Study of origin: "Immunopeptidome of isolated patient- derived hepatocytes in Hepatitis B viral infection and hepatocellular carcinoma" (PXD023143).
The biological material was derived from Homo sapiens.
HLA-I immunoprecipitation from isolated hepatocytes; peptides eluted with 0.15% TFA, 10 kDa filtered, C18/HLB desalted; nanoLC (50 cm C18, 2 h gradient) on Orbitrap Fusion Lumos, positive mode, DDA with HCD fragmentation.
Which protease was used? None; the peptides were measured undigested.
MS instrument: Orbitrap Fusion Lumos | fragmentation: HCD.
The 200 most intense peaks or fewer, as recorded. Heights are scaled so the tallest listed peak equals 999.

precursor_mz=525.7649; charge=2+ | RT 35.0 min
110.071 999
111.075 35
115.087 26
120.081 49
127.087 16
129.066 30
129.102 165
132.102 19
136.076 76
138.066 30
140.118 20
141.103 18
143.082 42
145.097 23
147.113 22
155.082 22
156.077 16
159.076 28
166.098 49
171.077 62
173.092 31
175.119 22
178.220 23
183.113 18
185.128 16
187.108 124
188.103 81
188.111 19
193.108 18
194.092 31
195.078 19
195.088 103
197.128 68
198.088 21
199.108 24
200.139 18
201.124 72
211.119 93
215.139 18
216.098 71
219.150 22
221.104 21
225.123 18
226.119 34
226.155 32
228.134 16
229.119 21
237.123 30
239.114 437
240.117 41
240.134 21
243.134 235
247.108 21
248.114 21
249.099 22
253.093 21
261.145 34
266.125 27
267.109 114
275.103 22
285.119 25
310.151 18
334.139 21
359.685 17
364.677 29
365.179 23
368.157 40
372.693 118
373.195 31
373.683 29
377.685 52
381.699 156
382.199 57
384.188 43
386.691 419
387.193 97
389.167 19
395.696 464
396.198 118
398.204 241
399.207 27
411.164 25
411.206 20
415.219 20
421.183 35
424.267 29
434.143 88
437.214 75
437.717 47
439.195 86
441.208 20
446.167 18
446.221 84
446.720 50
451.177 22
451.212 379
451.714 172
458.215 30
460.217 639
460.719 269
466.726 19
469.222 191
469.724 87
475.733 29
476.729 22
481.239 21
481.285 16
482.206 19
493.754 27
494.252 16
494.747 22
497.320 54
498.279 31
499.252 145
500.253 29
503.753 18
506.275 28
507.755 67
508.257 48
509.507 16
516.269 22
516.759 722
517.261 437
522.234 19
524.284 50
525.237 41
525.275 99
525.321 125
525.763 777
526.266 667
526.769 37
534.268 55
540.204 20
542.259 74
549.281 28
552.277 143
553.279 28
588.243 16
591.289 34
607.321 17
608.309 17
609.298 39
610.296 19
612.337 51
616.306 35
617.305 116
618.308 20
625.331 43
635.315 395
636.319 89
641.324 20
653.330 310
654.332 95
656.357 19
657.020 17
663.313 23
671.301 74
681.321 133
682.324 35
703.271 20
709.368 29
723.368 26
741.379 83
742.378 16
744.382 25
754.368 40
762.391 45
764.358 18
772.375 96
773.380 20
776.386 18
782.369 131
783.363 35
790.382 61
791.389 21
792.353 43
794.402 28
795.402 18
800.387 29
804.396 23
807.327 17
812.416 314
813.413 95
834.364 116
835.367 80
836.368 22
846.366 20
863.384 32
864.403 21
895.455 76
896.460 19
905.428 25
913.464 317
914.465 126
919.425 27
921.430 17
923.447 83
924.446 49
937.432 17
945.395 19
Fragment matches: imm(H) = 110.071, imm(H) iso1 = 111.075, y1 = 132.102, int TA-CO = 145.097, int TA-H2O = 155.082, int TA = 173.092, int IT-H2O = 197.128, a2 = 211.119, int IT = 215.139, b2-H2O = 221.104, b2 = 239.114, b2 iso1 = 240.117, y2-H2O = 243.134, int HE-H2O = 249.099, y2 = 261.145, int HE = 267.109, b3 = 310.151, int THE = 368.157, b7-H2O++ = 386.691, b7-H2O++ iso1 = 387.193, b7++ = 395.696, b7++ iso1 = 396.198, y3 = 398.204, y3 iso1 = 399.207, int TAEI = 415.219, b4-H2O = 421.183, b4 = 439.195, b8-H2O++ = 451.212, b8-H2O++ iso1 = 451.714, b8++ = 460.217, b8++ iso1 = 460.719, y4-H2O = 481.239, y4 = 499.252, y4 iso1 = 500.253, prec-H2O++ = 516.759, prec-H2O++ iso1 = 517.261, a5 = 524.284, prec++ = 525.763, prec++ iso1 = 526.266, prec++ iso2 = 526.769, b5-H2O = 534.268, b5 = 552.277, b5 iso1 = 553.279, y5 = 612.337, a6 = 625.331, b6-H2O = 635.315, b6-H2O iso1 = 636.319, b6 = 653.330, b6 iso1 = 654.332, y6-H2O = 723.368, y6 = 741.379, y6 iso1 = 742.378, a7 = 762.391, b7-H2O = 772.375, b7-H2O iso1 = 773.380, b7 = 790.382, b7 iso1 = 791.389, y7-H2O = 794.402, y7-H2O iso1 = 795.402, y7 = 812.416, y7 iso1 = 813.413, y8-H2O = 895.455, y8-H2O iso1 = 896.460, y8 = 913.464, y8 iso1 = 914.465, b8 = 919.425
Proposed peptide: HTAEITHEI (99%)
Modifications: none
Molecular formula: C45H71N13O16
Explained intensity: 66%
Backbone bonds with an ion: 8 of 8
Protein: Fanconi anemia group C protein (FANCC, Q00597)
Protein positions: 514-522
Order not shown by the fragments: none